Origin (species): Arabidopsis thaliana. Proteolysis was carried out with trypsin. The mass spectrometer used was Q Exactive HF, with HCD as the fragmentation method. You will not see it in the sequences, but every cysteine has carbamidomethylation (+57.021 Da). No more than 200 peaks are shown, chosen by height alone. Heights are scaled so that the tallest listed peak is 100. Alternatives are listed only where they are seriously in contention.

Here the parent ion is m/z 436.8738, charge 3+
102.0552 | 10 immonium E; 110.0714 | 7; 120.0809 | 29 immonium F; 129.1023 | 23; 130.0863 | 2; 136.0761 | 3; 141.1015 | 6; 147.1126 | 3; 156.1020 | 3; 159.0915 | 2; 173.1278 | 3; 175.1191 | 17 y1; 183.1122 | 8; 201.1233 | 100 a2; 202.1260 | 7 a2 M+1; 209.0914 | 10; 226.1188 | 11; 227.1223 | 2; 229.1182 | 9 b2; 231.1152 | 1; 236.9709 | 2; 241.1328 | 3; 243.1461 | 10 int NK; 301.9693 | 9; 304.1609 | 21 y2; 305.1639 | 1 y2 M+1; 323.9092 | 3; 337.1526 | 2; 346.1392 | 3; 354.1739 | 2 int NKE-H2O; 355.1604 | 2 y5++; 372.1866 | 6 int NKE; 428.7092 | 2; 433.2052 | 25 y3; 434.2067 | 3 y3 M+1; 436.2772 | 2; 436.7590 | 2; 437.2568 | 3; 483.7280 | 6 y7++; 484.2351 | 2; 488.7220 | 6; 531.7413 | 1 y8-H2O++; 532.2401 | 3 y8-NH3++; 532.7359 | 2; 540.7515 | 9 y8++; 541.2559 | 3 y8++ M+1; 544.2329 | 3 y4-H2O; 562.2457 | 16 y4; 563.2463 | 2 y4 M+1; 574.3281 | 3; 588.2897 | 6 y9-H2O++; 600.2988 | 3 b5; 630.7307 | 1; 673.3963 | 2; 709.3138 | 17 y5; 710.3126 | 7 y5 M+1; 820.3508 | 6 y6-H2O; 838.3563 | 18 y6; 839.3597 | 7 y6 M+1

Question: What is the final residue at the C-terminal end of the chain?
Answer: It is arginine (R).

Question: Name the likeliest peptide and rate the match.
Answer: DLNKEFEEER
Reliability: firm, 99%

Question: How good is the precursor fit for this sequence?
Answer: The m/z should be 436.8737 in theory, so the error is +0.2 ppm.

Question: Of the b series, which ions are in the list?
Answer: b2 and b5.

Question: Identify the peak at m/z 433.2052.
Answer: m/z 433.2052 is labelled y3, which refers to the last 3 residues (EER), charge 1+.

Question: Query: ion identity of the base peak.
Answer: m/z 201.1233 is a2: the first 2 residues (DL), charge 1+, minus CO.